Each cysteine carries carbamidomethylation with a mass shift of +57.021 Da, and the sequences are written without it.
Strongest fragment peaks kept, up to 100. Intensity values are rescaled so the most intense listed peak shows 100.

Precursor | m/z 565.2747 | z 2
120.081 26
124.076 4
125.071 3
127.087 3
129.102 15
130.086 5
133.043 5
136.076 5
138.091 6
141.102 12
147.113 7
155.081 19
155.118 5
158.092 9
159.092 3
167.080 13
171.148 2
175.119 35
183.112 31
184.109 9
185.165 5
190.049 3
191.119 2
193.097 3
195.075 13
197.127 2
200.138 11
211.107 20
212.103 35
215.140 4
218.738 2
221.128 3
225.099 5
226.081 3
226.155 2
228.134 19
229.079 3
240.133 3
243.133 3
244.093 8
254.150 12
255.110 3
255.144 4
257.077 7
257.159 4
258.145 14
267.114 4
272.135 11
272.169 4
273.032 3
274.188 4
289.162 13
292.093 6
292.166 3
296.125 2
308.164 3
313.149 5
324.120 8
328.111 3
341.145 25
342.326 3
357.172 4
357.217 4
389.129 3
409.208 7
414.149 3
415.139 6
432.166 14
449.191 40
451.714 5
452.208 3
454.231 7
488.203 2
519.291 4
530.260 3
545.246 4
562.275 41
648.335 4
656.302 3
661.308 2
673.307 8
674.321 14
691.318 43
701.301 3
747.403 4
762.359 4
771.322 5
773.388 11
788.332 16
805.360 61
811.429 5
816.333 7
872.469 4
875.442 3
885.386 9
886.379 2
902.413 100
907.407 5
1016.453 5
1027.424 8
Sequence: INPNELCNR
Assignment confidence: secure, 99%
Next best: none
Modified residues: only the fixed ones; Formula: C45H76N16O16S; Theoretical neutral mass: 1128.5346 Da; Protein match: Ribonuclease T (rnt, B4EWM3); Order not shown by the fragments: none
Peak identities:
  175.119 y1+
  289.162 y2+
  449.191 y3+
  562.275 y4+
  691.318 y5+
  805.360 y6+
  902.413 y7+
  451.714 y7++
  1016.453 y8+
  228.134 b2+
  158.092 y1-NH3+
  272.135 y2-NH3+
  432.166 y3-NH3+
  545.246 y4-NH3+
  673.307 y5-H2O+
  788.332 y6-NH3+
  885.386 y7-NH3+
  211.107 b2-NH3+
  308.164 b3-NH3+
  200.138 a2+
  184.109 int(NP-CO)
  212.103 int(NP)
  215.140 int(EL-CO)
  226.081 int(NE-H2O)
  243.133 int(EL)
  244.093 int(NE)
  341.145 int(PNE)
  454.231 int(PNEL)
  133.043 C(cam) immonium

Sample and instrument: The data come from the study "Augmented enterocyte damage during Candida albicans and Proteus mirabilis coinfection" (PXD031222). Species in the dataset: Candida albicans and Proteus mirabilis HI4320. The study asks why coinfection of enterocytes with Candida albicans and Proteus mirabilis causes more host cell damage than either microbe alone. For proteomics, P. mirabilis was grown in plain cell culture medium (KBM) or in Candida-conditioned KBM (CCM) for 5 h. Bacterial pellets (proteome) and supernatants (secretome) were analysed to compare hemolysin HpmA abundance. The protein sample was treated with trypsin for digestion. Acquired on Q Exactive HF.